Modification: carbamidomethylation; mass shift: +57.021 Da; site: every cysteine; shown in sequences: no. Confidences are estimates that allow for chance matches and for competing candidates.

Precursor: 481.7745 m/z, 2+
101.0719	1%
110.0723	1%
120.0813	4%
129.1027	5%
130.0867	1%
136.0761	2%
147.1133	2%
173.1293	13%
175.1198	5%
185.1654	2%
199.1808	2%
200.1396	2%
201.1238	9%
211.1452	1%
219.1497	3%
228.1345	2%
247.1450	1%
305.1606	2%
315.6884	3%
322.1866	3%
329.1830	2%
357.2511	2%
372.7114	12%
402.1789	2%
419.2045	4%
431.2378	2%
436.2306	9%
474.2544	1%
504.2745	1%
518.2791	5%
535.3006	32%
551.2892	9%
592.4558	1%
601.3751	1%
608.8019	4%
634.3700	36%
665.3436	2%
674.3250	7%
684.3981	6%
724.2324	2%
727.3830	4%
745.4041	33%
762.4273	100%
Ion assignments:
175.1198,y1 +R
322.1866,y2 +F
436.2306,y3 +N
535.3006,y4 +V
634.3700,y5 +V
762.4273,y6 +Q
201.1238,b2 +TV
329.1830,b3 +Q
305.1606,y2-NH3
419.2045,y3-NH3
518.2791,y4-NH3
745.4041,y6-NH3
173.1293,a2
200.1396,internal VQ-CO
228.1345,internal VQ
101.0719,Q immonium
120.0813,F immonium
Best hit: TVQVVNFR (99%)
Formula: C43H71N13O12; Error: -0.1 ppm; Intensity explained: 77%; Backbone bonds with an ion: 6 of 7; Measured neutral mass: 961.534 Da

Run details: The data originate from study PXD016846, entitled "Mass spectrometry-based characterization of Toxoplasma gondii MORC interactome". The study's record names Toxoplasma gondii RH and Toxoplasma gondii PRU. Conditions of this sample: genotype: HA-Flag-tagged MORC, ku80 knockout; material: parasite cell extract, affinity purified eluate gel band; treatment: anti-FLAG pull-down of MORC. Protease for the digest: trypsin.